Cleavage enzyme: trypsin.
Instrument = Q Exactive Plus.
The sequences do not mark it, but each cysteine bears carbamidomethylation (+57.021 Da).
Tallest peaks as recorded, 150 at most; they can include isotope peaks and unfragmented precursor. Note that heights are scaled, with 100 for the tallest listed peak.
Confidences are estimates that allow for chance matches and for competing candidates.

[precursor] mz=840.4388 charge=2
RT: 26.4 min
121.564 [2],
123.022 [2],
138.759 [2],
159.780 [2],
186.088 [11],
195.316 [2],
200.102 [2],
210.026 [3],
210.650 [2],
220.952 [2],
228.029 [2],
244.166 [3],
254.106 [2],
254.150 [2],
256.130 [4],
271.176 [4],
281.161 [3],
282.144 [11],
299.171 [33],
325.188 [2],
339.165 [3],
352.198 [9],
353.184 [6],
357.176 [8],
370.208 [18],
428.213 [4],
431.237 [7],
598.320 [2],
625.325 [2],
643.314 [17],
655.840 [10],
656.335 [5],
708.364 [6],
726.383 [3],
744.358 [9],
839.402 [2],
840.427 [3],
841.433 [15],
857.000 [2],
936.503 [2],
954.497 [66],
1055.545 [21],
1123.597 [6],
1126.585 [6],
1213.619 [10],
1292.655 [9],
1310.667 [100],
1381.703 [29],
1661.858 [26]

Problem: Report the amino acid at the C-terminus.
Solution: R (arginine).

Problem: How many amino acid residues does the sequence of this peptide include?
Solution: Length: 16 residues.

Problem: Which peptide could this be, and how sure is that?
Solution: QGIAPSATPITPDQQR
Confidence: high, 99%
Other possibilities: none

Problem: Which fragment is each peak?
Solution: 186.088 (b2); 256.130 (int. APS); 271.176 (a3); 281.161 (b3-H2O); 282.144 (b3-NH3); 299.171 (b3); 352.198 (b4-H2O); 353.184 (b4-NH3); 357.176 (int. PSAT); 370.208 (b4); 431.237 (y3); 625.325 (b7); 643.314 (y5); 655.840 (y12 2+); 708.364 (b8-H2O); 726.383 (b8); 744.358 (y6); 936.503 (b10); 954.497 (y8); 1055.545 (y9); 1126.585 (y10); 1213.619 (y11); 1292.655 (y12-H2O); 1310.667 (y12); 1381.703 (y13)